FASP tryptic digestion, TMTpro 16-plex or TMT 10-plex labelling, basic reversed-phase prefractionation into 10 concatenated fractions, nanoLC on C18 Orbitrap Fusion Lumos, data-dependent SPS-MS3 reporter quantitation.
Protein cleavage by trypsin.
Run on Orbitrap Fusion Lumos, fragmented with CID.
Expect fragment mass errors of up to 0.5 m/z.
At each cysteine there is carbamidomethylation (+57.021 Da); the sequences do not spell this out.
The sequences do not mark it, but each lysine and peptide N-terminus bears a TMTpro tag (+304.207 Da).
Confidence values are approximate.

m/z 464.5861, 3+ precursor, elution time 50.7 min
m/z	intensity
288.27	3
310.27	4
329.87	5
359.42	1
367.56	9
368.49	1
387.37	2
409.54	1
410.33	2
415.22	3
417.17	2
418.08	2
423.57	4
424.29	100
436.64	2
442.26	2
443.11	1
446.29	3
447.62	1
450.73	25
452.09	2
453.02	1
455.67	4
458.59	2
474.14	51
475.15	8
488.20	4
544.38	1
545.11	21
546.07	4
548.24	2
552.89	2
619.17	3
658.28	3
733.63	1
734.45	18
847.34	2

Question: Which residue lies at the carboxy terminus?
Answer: R = arginine.

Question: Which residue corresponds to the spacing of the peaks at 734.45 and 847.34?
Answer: The spacing of 112.89 matches leucine or isoleucine (L/I), whose residue mass is 113.08.

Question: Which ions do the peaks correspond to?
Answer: {"417.17": "y3", "474.14": "y4", "545.11": "y5", "658.28": "y6", "329.87": "y6 2+", "387.37": "y7 2+", "619.17": "b3", "734.45": "b4", "367.56": "b4 2+", "847.34": "b5", "424.29": "b5 2+", "488.20": "b7 2+", "415.22": "b5-H2O 2+", "450.73": "b6-H2O 2+", "475.15": "y4 iso1", "546.07": "y5 iso1"}

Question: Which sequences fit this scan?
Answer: ENADLAGELR
Chance of being right: 0.99

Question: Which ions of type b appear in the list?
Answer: b3, b4, b5 and b7.

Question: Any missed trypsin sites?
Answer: Zero.

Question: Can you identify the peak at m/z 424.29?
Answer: Identity of m/z 424.29: b5 2+ - the first 5 residues (ENADL), charge 2+.

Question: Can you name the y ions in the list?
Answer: y3, y4, y5, y6 and y7.